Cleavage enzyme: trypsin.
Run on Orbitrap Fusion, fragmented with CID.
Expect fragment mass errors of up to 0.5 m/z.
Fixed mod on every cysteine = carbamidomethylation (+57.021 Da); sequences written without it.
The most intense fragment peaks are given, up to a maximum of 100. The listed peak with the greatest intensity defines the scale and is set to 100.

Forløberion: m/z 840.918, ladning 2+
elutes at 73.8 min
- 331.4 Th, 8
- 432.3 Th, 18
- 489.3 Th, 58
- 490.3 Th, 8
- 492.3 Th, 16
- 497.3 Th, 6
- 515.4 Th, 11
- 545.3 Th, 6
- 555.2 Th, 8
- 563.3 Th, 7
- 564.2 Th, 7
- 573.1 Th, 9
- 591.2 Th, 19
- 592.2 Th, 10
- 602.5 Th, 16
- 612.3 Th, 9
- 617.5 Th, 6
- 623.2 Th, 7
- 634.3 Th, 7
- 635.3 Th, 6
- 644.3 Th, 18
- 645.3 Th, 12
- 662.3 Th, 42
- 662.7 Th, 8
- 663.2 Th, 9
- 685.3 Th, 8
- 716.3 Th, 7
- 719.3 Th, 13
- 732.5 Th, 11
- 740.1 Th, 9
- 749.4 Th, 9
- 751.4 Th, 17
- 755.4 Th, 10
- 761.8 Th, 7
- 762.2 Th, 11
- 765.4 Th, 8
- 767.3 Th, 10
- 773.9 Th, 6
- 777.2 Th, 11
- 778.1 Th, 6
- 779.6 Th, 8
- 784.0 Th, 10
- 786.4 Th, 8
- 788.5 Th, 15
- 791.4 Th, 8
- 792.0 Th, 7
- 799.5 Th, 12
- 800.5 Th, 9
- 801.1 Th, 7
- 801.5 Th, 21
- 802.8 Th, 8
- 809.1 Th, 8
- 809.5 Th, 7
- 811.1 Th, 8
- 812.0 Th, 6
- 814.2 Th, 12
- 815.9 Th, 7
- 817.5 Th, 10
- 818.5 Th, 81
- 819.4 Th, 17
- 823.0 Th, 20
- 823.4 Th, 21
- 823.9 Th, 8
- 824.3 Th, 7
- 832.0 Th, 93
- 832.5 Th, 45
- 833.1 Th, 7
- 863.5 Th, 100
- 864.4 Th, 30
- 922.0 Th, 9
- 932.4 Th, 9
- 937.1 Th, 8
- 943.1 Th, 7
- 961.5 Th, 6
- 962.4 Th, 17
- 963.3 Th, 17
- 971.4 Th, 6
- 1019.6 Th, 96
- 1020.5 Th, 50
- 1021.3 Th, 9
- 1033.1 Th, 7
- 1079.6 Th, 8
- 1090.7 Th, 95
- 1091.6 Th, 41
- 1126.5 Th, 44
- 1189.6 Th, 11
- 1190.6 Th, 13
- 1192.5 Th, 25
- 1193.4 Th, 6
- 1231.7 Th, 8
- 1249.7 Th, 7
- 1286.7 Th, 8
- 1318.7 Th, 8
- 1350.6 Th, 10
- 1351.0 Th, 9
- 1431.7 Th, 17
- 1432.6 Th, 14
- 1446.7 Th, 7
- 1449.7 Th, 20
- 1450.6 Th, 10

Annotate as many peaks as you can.
y4 432.3, y5 489.3, y6 602.5, y7 749.4, y8 863.5, y9 962.4, y10 1019.6, y11 1090.7, y12 1189.6, y13 1318.7, y14 1446.7, b4 492.3, b5 591.2, b6 662.3, b7 719.3, b8 818.5, b9 932.4, b10 1079.6, b11 1192.5, b12 1249.7, b13 1350.6, b14 1449.7, b6-H2O 644.3, b8-NH3 801.5, b12-H2O 1231.7, b14-H2O 1431.7, a5 563.3, a6 634.3, precursor-H2O^2 832.0, y5 M+1 490.3, b8 M+1 819.4, y8 M+1 864.4, y10 M+1 1020.5, y11 M+1 1091.6, b11 M+1 1193.4, b14-H2O M+1 1432.6, b14 M+1 1450.6

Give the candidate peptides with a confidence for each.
{"FSQEVAGVNM[Oxidation]LGTVGR": 0.99}

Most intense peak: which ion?
Peak at m/z 863.5, assigned y8: the last 8 residues (NMLGTVGR), charge 1+.

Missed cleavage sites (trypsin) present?
There are none.